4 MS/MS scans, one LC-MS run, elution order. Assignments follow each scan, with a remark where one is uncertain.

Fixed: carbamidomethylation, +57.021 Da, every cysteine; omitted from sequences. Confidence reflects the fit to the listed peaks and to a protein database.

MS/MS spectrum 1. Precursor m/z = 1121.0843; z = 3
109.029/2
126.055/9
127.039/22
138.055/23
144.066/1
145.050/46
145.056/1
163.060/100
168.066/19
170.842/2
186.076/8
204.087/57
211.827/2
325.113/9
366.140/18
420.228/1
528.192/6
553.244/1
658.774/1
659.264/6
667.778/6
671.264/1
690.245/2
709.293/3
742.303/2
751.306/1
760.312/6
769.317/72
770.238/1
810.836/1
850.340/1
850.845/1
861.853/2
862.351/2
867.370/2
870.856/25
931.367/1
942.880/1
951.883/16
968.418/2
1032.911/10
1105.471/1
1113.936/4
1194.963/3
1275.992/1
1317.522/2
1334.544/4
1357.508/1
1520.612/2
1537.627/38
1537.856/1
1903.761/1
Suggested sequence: DN[+2026.6870]HTSCAECLK
How sure: good
Next best: none in contention
Peak annotations: y3 (420.228), y7 (867.370), y8 (968.418), y9 (1105.471), y9(2+) (553.244), y7-17 (850.340), oxonium HexNAc fragment (138.055), oxonium HexNAc fragment (144.066), oxonium HexNAc-2H2O (168.066), oxonium HexNAc-H2O (186.076), oxonium HexNAc (204.087), oxonium HexHexNAc (366.140), oxonium Hex2HexNAc (528.192), Y0(2+) (667.778), Y1(2+) (769.317), Y2(2+) (870.856), Y3(2+) (951.883), Y4(2+) (1032.911), Y5(2+) (1113.936), Y0 (1334.544), Y1 (1537.627)

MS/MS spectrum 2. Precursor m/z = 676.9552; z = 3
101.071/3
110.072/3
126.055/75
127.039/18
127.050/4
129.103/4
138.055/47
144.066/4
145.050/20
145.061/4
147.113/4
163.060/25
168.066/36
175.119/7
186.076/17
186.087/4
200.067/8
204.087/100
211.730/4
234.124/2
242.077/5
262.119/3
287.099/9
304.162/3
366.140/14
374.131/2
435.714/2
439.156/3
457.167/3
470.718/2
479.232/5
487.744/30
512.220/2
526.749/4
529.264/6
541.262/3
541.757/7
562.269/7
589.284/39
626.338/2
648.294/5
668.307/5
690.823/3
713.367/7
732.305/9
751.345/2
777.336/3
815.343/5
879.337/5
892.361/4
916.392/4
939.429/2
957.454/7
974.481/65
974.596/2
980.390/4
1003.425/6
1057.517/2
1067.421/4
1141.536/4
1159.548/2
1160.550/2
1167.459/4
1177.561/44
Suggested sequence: N[+1054.3700]FSSHINR
How sure: good
Next best: none in contention
Peak annotations: y1 (175.119), y5 (626.338), y6 (713.367), b2 (262.119), b6-18 (668.307), a2 (234.124), oxonium HexNAc fragment (138.055), oxonium HexNAc fragment (144.066), oxonium HexNAc-2H2O (168.066), oxonium HexNAc-H2O (186.076), oxonium HexNAc (204.087), oxonium HexHexNAc (366.140), Y0(2+) (487.744), Y1(2+) (589.284), Y2(2+) (690.823), Y0 (974.481), Y1 (1177.561), imm. H (110.072)

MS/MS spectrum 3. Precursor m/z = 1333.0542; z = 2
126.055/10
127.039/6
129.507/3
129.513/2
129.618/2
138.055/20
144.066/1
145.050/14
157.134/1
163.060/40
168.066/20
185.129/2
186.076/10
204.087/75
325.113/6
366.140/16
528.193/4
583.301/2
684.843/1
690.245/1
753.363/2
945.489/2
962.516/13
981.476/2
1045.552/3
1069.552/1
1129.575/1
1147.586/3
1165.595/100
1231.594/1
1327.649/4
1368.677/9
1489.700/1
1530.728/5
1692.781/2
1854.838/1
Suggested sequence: none found

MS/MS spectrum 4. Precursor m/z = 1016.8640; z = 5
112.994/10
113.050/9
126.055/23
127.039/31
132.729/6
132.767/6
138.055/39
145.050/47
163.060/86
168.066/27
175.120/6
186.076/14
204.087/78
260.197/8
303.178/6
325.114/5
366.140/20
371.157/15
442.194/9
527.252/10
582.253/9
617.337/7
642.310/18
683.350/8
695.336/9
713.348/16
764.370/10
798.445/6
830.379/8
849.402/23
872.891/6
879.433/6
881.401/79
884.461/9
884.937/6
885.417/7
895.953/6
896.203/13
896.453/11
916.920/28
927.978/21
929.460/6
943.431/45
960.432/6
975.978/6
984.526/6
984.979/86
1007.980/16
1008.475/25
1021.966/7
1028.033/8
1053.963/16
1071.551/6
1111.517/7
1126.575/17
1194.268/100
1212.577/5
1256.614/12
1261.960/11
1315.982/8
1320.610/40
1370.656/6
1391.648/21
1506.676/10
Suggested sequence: LLN[+1702.5813]ATHQIGCQSSISGDTGVIHVVEKEEDLK
How sure: good
Next best: none in contention
Peak annotations: y2 (260.197), y16(2+) (884.461), y17(2+) (927.978), y18(2+) (984.526), y19(2+) (1028.033), y20(2+) (1071.551), y21-18(2+) (1126.575), oxonium HexNAc fragment (138.055), oxonium HexNAc-2H2O (168.066), oxonium HexNAc-H2O (186.076), oxonium HexNAc (204.087), oxonium HexHexNAc (366.140), Y1(4+) (895.953), Y1(3+) (1194.268), Y2(3+) (1261.960), Y3(3+) (1315.982), Y1(4+) 13C (896.203), Y1(4+) 13C2 (896.453)

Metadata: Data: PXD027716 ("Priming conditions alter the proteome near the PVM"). Organism of origin: Mus musculus. Cleavage enzyme: trypsin. Setup: Q Exactive HF, HCD.